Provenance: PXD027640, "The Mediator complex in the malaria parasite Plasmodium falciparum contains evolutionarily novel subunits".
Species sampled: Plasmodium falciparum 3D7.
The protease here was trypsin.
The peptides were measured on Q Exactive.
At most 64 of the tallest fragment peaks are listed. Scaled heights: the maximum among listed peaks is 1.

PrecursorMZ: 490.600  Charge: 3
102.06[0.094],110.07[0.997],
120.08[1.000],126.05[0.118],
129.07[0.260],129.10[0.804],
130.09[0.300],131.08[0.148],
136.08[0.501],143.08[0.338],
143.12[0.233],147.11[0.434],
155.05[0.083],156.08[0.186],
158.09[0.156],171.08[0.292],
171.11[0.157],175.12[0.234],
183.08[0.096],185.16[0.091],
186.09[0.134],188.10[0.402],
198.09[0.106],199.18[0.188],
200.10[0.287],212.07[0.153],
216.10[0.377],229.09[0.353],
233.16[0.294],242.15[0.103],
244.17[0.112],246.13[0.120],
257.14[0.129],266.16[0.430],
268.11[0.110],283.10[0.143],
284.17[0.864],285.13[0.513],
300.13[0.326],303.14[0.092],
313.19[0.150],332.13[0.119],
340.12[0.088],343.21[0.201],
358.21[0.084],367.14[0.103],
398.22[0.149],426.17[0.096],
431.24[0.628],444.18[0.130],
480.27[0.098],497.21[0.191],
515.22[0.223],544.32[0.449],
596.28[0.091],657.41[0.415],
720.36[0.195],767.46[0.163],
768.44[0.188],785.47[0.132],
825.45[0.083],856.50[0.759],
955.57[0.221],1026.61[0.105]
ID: NTNNAVAQLIFHK
Probability: 99%
Formula: C65H104N20O19
Theoretical neutral mass: 1468.7787 Da
Cleavages seen: 10 of 12
Organism: Plasmodium falciparum
Observed mass: 1468.778 Da
Peak assignments: immonium H at 110.07; immonium F at 120.08; y1-H2O at 129.10; y1-NH3 at 130.09; internal AV-CO at 143.12; y1 at 147.11; internal NA-CO at 158.09; internal AV at 171.11; internal NA at 186.09; a2 at 188.10; b2-H2O at 198.09; internal AQ at 200.10; b2 at 216.10; internal NN at 229.09; internal QL at 242.15; internal FH-CO at 257.14; y2-H2O at 266.16; y2 at 284.17; internal FH at 285.13; internal NNA at 300.13; internal AQL at 313.19; internal IFH at 398.22; b4-H2O at 426.17; y3 at 431.24; b4 at 444.18; b5-H2O at 497.21; b5 at 515.22; y4 at 544.32; b6-H2O at 596.28; y5 at 657.41; y6-NH3 at 768.44; y6 at 785.47; y7 at 856.50; y8 at 955.57; y9 at 1026.61